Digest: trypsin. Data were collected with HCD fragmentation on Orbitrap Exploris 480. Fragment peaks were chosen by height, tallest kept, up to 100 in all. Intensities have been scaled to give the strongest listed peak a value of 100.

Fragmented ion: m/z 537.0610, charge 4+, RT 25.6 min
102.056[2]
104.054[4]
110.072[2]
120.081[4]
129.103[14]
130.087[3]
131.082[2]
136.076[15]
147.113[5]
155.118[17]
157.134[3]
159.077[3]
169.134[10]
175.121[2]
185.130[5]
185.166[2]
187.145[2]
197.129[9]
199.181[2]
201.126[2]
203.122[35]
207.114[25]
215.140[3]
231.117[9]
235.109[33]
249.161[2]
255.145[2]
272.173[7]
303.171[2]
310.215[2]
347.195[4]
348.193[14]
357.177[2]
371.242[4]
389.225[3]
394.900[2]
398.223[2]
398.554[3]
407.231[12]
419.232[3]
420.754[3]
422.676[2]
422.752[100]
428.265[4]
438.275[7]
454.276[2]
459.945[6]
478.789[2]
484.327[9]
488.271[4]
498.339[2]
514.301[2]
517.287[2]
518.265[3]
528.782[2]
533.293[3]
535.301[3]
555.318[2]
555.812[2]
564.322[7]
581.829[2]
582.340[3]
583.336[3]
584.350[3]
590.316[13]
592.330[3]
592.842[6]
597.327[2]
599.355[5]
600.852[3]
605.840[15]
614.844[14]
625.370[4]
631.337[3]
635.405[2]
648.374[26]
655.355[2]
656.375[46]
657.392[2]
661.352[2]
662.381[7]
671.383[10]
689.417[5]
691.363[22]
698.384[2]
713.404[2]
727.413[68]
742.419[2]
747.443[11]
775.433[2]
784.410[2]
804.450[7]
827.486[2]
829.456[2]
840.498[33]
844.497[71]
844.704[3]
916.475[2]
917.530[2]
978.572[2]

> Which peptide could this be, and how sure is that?
KGLRPVFGTNGTLITGSVAEK - 0.99

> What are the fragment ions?
imm E at 102.06; imm F at 120.08; y1-H2O at 129.10; y1-NH3 at 130.09; y1 at 147.11; y3 at 347.20; b8++ at 428.27; b9++ at 478.79; y5 at 533.29; b11-H2O++ at 555.32; b11-NH3++ at 555.81; b11++ at 564.32; y6 at 590.32; b12-H2O++ at 605.84; b12++ at 614.84; b13-H2O++ at 662.38; b13++ at 671.38; y7 at 691.36; y8 at 804.45; y9 at 917.53
Probably mixed in: AYIAGDIVPR [z=2] - y1 at 175.12; b2 at 235.11; y2 at 272.17; b3 at 348.19; y3 at 371.24; b4 at 419.23; y4 at 484.33; y5 at 599.36; y6 at 656.38; y7 at 727.41; y8 at 840.50